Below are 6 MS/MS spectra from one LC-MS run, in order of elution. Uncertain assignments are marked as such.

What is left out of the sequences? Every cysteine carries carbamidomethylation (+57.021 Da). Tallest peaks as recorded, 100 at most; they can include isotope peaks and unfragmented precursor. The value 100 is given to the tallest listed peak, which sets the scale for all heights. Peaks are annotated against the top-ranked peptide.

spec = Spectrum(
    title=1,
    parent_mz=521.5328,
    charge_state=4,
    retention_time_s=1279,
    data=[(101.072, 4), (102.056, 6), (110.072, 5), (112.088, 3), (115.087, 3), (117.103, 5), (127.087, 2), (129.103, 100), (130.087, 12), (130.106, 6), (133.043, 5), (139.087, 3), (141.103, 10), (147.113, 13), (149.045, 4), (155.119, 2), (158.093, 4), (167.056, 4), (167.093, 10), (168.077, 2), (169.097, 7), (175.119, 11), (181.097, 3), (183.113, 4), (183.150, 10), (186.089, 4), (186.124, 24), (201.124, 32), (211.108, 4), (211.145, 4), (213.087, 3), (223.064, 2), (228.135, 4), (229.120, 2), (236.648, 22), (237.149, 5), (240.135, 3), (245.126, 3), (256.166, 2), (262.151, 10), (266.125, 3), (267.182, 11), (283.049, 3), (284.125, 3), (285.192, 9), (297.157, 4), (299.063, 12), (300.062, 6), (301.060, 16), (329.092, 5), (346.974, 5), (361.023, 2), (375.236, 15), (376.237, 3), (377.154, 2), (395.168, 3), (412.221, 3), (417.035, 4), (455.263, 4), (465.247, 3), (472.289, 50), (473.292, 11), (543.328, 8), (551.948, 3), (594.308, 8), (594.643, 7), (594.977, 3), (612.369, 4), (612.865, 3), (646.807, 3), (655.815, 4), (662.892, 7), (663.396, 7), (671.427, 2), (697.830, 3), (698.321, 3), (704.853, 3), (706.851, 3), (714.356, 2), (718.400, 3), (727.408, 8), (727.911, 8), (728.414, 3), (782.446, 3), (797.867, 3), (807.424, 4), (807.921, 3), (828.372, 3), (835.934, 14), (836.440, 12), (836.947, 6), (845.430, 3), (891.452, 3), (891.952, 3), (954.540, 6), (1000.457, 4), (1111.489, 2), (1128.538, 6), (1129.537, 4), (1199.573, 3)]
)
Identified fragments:
y1 +R 175.12
y2 +S 262.15
y3 +L 375.24
y4 +P 472.29
y4^2 236.65
y5 +A 543.33
y6 +K 671.43
y9 +PGE 954.54
y11^2 +LR 612.37
y12^2 +T 662.89
y13^2 +E 727.41
y14^2 +C 807.42
y15^2 +G 835.93
b2 +GK 186.12
b3 +V 285.19
b13^2 706.85
y1-NH3 158.09
y2-NH3 245.13
y4-NH3 455.26
y4-NH3^2 228.14
y7-H2O 782.45
y13-H2O^2 718.40
y16-NH3^2 891.45
b2-NH3 169.10
b3-H2O 267.18
PGE internal 284.13
PGEK internal 412.22
immonium Q 101.07
immonium E 102.06
immonium R-NH3 112.09
immonium C(cam) 133.04
y4^2 M+1 237.15
y3 M+1 376.24
y4 M+1 473.29
y11^2 M+1 612.87
y12^2 M+1 663.40
y13^2 M+1 727.91
y13^2 M+2 728.41
y14^2 M+1 807.92
y15^2 M+1 836.44
y15^2 M+2 836.95
y16-NH3^2 M+1 891.95
Rank 1: GKVQGCETLRPGEKAPLSR 99%
Calculated monoisotopic mass: 2082.1004 Da; Error: +0.8 ppm; Explained intensity: 46%; Protein's organism: Homo sapiens; Stretches of unproven order: G1-K2, L9-R10, P11-E13

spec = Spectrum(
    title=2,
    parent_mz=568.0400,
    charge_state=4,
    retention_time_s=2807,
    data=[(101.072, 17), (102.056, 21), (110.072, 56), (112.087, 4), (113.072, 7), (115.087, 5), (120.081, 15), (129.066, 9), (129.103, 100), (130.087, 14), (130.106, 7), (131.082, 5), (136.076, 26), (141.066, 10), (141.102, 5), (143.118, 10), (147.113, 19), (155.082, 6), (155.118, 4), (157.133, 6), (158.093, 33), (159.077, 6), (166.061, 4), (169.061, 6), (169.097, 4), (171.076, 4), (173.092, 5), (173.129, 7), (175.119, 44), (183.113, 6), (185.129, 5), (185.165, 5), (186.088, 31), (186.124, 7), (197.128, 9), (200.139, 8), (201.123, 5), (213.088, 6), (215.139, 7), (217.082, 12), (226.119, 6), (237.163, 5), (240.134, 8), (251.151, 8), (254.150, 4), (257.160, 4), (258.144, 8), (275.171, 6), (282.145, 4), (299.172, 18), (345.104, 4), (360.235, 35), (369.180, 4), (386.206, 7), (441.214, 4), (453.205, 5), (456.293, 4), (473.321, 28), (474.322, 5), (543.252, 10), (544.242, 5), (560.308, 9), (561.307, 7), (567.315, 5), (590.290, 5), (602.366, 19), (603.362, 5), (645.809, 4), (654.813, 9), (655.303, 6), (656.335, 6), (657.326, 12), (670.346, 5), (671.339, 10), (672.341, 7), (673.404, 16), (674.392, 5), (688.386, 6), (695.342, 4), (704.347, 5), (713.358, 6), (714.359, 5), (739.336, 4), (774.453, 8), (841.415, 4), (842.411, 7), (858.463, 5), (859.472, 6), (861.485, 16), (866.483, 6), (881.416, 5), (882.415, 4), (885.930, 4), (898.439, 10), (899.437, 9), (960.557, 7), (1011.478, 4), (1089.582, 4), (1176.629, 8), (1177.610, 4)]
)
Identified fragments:
y1 +R 175.12
y3 +GK 360.24
y4 +L 473.32
y4^2 237.16
y5 +E 602.37
y6 +A 673.40
y7 +T 774.45
y8 +S 861.49
y9 +V 960.56
y10 +E 1089.58
y11 +S 1176.63
y16^2 885.93
y18^3 +AK 657.33
b2 +NA 186.09
b3 +I 299.17
b8 842.41
b11^2 +IHS 590.29
b12^2 +E 654.81
b13^2 +V 704.35
b17^2 898.44
y4-NH3 456.29
b2-NH3 169.06
b3-NH3 282.15
b12-H2O^2 645.81
b13-H2O^2 695.34
b14-NH3^2 739.34
a2 158.09
TA-H2O internal 155.08
AI-CO internal 157.13
TA internal 173.09
AI internal 185.13
GK internal 186.12
AK internal 200.14
SE internal 217.08
IH internal 251.15
DND internal 345.10
immonium E 102.06
immonium H 110.07
immonium R-NH3 112.09
y4 M+1 474.32
Rank 1: NAIAKDNDIHSEVSTAELGKR with an M+1 precursor 85%
Calculated monoisotopic mass: 2267.1506 Da; Explained intensity: 49%; Protein's organism: Homo sapiens; Stretches of unproven order: N1-A2, A4-K5, D6-D8, I9-H10, G19-K20

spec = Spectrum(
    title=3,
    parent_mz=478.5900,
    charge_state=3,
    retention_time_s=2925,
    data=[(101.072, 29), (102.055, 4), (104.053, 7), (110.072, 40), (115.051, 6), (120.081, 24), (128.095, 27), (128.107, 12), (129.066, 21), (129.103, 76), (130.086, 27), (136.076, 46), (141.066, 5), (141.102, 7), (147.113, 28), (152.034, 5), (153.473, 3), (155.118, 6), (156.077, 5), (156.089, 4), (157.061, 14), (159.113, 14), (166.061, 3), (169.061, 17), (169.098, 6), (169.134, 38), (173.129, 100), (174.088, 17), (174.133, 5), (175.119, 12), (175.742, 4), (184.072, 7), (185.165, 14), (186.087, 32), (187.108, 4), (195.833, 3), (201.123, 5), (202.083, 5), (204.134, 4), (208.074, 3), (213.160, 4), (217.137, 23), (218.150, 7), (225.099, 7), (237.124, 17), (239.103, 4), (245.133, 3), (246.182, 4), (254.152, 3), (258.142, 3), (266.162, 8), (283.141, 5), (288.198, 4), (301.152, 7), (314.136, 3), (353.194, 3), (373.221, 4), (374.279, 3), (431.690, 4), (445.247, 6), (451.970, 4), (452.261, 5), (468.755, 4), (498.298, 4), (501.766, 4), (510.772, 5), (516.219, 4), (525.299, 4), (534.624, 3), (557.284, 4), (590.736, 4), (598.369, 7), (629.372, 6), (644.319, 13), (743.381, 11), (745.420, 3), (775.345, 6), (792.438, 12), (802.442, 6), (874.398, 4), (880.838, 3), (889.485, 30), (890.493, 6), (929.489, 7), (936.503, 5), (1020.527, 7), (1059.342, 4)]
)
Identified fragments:
y1 +K 147.11
y2 +V 246.18
y3 +K 374.28
y5 +SH 598.37
y6^2 +F 373.22
y7 +G 802.44
y8 +S 889.49
y8^2 445.25
y9 +M 1020.53
y9^2 510.77
b2 +NS 202.08
b3 +V 301.15
b12^2 644.32
y1-H2O 129.10
y1-NH3 130.09
y9-H2O^2 501.77
b2-H2O 184.07
b3-H2O 283.14
a2 174.09
SHK internal 353.19
SHKV internal 452.26
immonium M 104.05
immonium H 110.07
immonium F 120.08
y8 M+1 890.49
Rank 1: NSVLMSGFSHKVK 99%
Calculated monoisotopic mass: 1432.7497 Da; Error: -1.0 ppm; Explained intensity: 35%; Protein's organism: Homo sapiens; Stretches of unproven order: N1-S2, S9-H10

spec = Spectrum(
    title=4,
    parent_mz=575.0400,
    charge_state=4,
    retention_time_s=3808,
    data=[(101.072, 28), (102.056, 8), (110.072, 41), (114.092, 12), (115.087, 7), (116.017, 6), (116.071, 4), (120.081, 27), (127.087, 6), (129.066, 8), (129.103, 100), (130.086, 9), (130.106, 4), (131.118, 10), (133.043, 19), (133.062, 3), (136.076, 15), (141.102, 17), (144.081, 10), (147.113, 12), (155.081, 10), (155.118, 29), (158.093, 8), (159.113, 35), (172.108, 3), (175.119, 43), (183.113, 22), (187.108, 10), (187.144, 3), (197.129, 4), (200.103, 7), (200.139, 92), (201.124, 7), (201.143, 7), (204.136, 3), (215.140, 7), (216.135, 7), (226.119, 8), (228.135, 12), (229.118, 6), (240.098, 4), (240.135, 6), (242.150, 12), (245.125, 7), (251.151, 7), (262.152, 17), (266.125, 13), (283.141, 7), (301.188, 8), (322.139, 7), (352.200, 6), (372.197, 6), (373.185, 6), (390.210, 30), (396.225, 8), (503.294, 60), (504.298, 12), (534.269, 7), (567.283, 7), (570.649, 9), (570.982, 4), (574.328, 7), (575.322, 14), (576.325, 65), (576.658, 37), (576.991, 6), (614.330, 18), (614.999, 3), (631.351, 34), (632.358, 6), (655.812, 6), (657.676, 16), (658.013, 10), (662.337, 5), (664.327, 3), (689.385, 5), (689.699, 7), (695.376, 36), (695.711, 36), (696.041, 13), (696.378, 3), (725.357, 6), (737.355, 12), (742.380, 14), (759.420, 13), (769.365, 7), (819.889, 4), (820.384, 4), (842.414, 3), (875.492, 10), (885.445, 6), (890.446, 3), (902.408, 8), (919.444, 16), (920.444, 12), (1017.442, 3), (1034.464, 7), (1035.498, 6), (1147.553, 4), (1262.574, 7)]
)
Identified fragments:
y1 +R 175.12
y2 +S 262.15
y3 +Q 390.21
y4 +L 503.29
y5 +Q 631.35
y6 +Q 759.42
y7 +C 919.44
y8 +D 1034.46
y9 +L 1147.55
y10 +D 1262.57
b2 +NI 228.14
b13^2 769.37
y1-NH3 158.09
y2-NH3 245.13
y3-H2O 372.20
y3-NH3 373.19
y5-NH3 614.33
y6-NH3 742.38
y7-NH3 902.41
y8-NH3 1017.44
y13-NH3^2 819.89
a2 200.14
TLH internal 352.20
immonium Q 101.07
immonium H 110.07
immonium C(cam) 133.04
a2 M+1 201.14
y4 M+1 504.30
y5 M+1 632.36
y13-NH3^2 M+1 820.38
y7 M+1 920.44
Rank 1: NIQATLHQKDLDCQQLQSR with an M+1 precursor 30%; alternatively N[Deamidated]IQATLHQKDLDCQQLQSR 25%; alternatively NIQ[Deamidated]ATLHQKDLDCQQLQSR 25%; alternatively NIQATLHQ[Deamidated]KDLDCQQLQSR 5%
Protein's organism: Homo sapiens

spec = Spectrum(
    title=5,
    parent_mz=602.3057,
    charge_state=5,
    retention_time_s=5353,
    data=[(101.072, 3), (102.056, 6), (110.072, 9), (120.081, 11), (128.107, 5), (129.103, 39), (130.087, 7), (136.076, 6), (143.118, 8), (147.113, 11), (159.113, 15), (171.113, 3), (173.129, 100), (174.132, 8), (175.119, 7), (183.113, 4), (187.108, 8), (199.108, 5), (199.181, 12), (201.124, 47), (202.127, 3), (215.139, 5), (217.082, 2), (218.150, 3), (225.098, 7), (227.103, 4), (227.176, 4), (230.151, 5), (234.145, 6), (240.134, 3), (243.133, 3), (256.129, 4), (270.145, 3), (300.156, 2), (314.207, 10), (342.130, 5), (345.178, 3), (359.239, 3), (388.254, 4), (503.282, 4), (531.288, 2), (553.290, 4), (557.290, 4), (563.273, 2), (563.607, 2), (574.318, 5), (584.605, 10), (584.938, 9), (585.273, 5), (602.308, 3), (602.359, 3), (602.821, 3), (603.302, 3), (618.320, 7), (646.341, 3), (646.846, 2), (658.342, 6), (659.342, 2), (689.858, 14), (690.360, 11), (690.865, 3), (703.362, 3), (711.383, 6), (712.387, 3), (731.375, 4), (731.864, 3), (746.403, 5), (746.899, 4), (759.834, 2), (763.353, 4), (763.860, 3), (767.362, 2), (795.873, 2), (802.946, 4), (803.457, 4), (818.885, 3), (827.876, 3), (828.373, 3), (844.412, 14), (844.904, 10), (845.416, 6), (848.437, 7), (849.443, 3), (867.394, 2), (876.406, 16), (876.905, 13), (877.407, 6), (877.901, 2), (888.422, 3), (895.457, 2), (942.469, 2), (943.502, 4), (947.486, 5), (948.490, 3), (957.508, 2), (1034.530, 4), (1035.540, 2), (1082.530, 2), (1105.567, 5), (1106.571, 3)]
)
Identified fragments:
y1 +K 147.11
y2 +S 234.15
y6 767.36
y7 +K 895.46
y12^2 763.35
y13^2 +E 827.88
y14^2 +P 876.41
y14^3 584.61
y18^2 1082.53
b2 +SL 201.12
y1-H2O 129.10
y1-NH3 130.09
y3-H2O 345.18
y6-CH4SO 703.36
y14-H2O^2 867.39
b2-H2O 183.11
a2 173.13
parent^5 602.31
EGL internal 300.16
PED internal 342.13
immonium E 102.06
a2 M+1 174.13
b2 M+1 202.13
y14^3 M+1 584.94
y14^3 M+2 585.27
y12^2 M+1 763.86
y13^2 M+1 828.37
y14^2 M+1 876.91
y14^2 M+2 877.41
y14^2 M+3 877.90
Rank 1: SLVSVTKEGLELPEDEEEKKKM[Oxidation]EESK 90%
Calculated monoisotopic mass: 3006.4955 Da; Error: -1.1 ppm; Explained intensity: 49%; Stretches of unproven order: S1-L2, V3-E8, G9-L12, D15-K19, K21-E24

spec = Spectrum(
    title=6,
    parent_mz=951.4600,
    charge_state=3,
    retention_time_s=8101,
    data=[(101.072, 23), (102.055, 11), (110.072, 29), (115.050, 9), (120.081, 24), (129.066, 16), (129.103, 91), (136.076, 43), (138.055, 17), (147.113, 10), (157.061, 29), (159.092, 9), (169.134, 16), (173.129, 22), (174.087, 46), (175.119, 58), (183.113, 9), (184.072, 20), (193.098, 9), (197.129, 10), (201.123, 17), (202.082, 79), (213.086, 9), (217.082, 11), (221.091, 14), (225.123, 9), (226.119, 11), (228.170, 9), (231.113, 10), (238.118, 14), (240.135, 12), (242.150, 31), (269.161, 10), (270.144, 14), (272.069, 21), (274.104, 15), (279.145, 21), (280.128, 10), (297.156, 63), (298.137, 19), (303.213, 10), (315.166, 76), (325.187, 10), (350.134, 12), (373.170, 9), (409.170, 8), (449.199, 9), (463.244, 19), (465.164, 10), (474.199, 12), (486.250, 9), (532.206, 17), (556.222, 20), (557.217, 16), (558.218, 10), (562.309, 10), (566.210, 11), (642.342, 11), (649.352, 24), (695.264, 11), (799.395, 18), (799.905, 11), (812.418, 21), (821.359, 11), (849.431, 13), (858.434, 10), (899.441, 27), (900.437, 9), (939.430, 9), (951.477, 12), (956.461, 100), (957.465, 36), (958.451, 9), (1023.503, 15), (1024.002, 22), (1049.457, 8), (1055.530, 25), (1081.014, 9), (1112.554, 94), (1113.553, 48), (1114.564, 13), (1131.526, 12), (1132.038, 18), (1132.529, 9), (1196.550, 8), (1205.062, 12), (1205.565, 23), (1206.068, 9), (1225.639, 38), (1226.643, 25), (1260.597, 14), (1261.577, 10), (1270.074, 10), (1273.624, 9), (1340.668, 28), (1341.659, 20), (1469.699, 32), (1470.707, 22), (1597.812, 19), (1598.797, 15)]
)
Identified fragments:
y1 +R 175.12
y2 +K 303.21
y3 +C 463.24
y4 +V 562.31
y5 +S 649.35
y6 +Y 812.42
y7 +S 899.44
y8 +G 956.46
y9 +V 1055.53
y10 +G 1112.55
y11 +I 1225.64
y12 +D 1340.67
y13 +E 1469.70
y14 +K 1597.81
y14^2 799.40
y18^2 1023.50
y19^2 +D 1081.01
y20^2 +T 1131.53
y21^2 +F 1205.06
b2 +NS 202.08
b3 +I 315.17
y8-NH3 939.43
y21-NH3^2 1196.55
y22-NH3^2 1260.60
b2-H2O 184.07
b3-H2O 297.16
b3-NH3 298.14
a2 174.09
SI-CO internal 173.13
SI-H2O internal 183.11
GY-CO internal 193.10
SI internal 201.12
TD internal 217.08
GY internal 221.09
VK internal 228.17
IQ internal 242.15
TDG internal 274.10
GYE internal 350.13
KED internal 373.17
GYEV internal 449.20
DGYE internal 465.16
immonium Q 101.07
immonium E 102.06
immonium F 120.08
immonium Y 136.08
y7 M+1 900.44
y8 M+1 957.47
y18^2 M+1 1024.00
y10 M+1 1113.55
y10 M+2 1114.56
y21^2 M+1 1205.57
y21^2 M+2 1206.07
y11 M+1 1226.64
y13 M+1 1470.71
Rank 1: NSIQFTDGYEVKEDIGVGSYSVCKR with an M+1 precursor 90%
Calculated monoisotopic mass: 2850.3494 Da; Explained intensity: 67%; Protein's organism: Homo sapiens; Stretches of unproven order: N1-S2, G8-V11

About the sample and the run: Organism of origin: Homo sapiens. Sample details: material: peripheral blood mononuclear cells; treatment: untreated control; extract: cytoplasmic proteins; method: LC-MS/MS, Q Exactive. Digest: trypsin. Precursors were fragmented using HCD.